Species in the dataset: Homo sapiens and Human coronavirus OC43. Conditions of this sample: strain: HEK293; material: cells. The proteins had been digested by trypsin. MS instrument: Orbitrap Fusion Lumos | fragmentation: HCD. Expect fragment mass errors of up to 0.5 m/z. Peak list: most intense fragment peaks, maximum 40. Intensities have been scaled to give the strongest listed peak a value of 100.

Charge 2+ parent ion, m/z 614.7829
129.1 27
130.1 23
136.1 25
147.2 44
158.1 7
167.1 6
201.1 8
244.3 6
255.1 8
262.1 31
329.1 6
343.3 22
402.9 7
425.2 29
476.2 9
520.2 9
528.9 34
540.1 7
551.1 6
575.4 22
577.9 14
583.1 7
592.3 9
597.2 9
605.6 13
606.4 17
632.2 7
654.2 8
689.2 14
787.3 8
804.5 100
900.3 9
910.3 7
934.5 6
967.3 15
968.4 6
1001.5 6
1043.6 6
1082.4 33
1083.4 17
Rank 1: [+57.0215]-DRFVNDYDK (60%); D[+57.0215]RFVNDYDK (25%); anything else (15%)
Positional isomers that this scan does not fully resolve.
Source protein: Reticulocalbin-2 (RCN2, Q14257)
Residues: 233-241
Measured neutral mass: 1227.551 Da
Explained peaks for the first candidate: 129.1 = y1-H2O, 136.1 = immonium Y, 147.2 = y1, 244.3 = y2-H2O, 262.1 = y2, 329.1 = b2, 402.9 = b6²⁺, 425.2 = y3, 476.2 = b3, 528.9 = y8²⁺, 540.1 = y4, 575.4 = b4, 605.6 = p-H2O²⁺, 654.2 = y5, 689.2 = b5, 787.3 = b6-NH3, 804.5 = b6, 900.3 = y7, 967.3 = b7, 968.4 = b7 isotope, 1082.4 = b8, 1083.4 = b8 isotope